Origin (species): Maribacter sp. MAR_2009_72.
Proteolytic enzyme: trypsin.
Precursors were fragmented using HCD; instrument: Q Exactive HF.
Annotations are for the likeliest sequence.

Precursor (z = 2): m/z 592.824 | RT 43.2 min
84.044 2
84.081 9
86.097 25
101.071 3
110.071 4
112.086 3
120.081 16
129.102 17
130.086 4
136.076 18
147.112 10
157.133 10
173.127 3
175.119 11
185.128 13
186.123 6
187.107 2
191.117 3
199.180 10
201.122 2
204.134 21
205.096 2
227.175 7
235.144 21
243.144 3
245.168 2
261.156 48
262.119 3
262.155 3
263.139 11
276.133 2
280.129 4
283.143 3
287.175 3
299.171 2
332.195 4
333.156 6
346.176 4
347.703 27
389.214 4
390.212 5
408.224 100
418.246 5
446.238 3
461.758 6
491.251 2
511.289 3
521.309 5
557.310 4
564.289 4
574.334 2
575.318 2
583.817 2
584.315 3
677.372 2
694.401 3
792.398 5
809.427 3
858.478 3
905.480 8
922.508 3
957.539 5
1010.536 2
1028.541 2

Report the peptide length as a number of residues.
9 residues.

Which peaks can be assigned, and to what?
86.10 imm(L/I)
112.09 imm(R-NH3)
136.08 imm(Y)
175.12 y1
235.14 a2
263.14 b2
347.70 y5(2+)
461.76 y7(2+)
491.25 b4
511.29 y8(2+)
564.29 y4-NH3
583.82 p-H2O(2+)
584.32 p-NH3(2+)
677.37 y5-NH3
694.40 y5
792.40 y6-NH3
809.43 y6
905.48 y7-NH3
922.51 y7
1010.54 b8

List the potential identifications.
YVLDLSYRR
Match confidence: 99%
Not ruled out: none in contention